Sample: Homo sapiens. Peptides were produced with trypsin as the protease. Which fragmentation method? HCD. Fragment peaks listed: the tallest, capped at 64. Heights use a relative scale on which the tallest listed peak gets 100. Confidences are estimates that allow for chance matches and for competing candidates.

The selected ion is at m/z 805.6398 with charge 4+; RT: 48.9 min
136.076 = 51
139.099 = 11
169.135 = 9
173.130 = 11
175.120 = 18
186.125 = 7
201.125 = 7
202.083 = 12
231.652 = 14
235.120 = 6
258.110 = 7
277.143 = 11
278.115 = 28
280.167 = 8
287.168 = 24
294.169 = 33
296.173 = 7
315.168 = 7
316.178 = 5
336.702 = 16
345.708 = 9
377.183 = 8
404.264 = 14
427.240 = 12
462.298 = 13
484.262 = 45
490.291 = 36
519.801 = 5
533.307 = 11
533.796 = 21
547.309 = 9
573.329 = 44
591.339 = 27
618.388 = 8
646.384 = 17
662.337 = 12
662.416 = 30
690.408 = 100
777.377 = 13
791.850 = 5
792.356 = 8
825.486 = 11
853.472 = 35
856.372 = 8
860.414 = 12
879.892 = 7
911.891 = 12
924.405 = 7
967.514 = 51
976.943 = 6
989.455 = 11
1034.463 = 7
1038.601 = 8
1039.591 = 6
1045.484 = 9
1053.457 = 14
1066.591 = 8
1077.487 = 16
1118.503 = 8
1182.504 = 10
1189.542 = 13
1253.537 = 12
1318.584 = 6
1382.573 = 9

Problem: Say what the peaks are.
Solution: 690.408 b6, 136.076 immonium Y, 967.514 b8, 484.262 b8++, 573.329 b5-H2O, 490.291 b4, 853.472 b7, 294.169 b2, 662.416 a6, 278.115 internal-YN, 591.339 b5, 287.168 b5-H2O++, 533.796 b9++, 175.120 y1, 336.702 b6-H2O++, 1077.487 y18++, 1053.457 y8, 404.264 y3, 1189.542 y10-CH4SO, 777.377 y6, 462.298 a4, 911.891 y15-NH3++, 1253.537 y10, 202.083 internal-SN, 860.414 y7-CH4SO, 427.240 b7++, 173.130 internal-VT-CO, 989.455 y8-CH4SO, 533.307 y4, 277.143 b2-NH3, 1182.504 y9, 345.708 b6++, 1382.573 y11, 1045.484 y18-CH4SO++, 1066.591 b9, 1118.503 y19-NH3++, 856.372 y14++, 792.356 y13++ iso1, 377.183 internal-VYN, 296.173 b5++, 315.168 internal-SNL, 924.405 y7, 201.125 internal-VT, 258.110 internal-QE, 976.943 y16++, 1318.584 y11-CH4SO, 235.120 internal-HP, 791.850 y13++

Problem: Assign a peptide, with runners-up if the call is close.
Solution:
#1 RHPVTVYNVSNLQESLEAEEM[Oxidation]DEETKR: high

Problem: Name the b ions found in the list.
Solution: b2, b4, b5, b6, b7, b8 and b9.